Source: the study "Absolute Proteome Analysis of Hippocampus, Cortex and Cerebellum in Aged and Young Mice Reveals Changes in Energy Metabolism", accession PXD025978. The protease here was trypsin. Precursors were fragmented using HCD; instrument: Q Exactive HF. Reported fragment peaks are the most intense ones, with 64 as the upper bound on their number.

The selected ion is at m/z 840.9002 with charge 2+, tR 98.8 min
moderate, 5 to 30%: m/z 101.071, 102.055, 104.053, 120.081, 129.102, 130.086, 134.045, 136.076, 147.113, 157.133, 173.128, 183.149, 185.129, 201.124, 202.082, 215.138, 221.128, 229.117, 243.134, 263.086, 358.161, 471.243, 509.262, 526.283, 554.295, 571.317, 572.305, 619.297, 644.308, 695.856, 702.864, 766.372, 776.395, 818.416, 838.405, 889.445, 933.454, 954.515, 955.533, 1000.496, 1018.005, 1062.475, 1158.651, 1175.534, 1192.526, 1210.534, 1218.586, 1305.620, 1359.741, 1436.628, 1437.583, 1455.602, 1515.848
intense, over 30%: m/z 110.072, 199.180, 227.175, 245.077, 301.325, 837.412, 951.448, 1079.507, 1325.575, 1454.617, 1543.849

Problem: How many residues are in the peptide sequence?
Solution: 14 residues in total.

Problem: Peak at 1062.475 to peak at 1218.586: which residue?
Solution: With a residue mass of 156.101, arginine (R) matches the gap of 156.111.

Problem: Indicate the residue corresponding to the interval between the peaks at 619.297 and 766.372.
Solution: Observed difference: 147.075. Matching residue: phenylalanine (F). Residue mass: 147.068.

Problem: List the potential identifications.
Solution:
- LLEDMQNAFRSLED | firm, 99%

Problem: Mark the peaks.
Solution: a2 at 199.180, b2 at 227.175, y2-H2O at 245.077, y8 at 951.448, y12 at 1454.617, y9 at 1079.507, y11 at 1325.575, y7 at 837.412, y6 at 766.372, imm F at 120.081, int. SL at 201.124, y5 at 619.297, y10 at 1210.534, int. LE at 243.134, imm E at 102.055, b9 at 1062.475, imm Q at 101.071, b4 at 471.243, int. SL-CO at 173.128, y10-H2O at 1192.526, int. LE-CO at 215.138, y3-H2O at 358.161, b10 at 1218.586, y12-NH3 at 1437.583, b11 at 1305.620, imm M at 104.053, b11-H2O^2 at 644.308, y2 at 263.086, y1 at 134.045

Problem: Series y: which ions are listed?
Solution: y1, y2, y5, y6, y7, y8, y9, y10, y11 and y12.

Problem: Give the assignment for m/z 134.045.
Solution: The signal at m/z 134.045 is annotated y1: the last residue (D), charge 1+.

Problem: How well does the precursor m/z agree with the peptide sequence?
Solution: The deviation from the calculated m/z of 840.8985 is +2.0 ppm.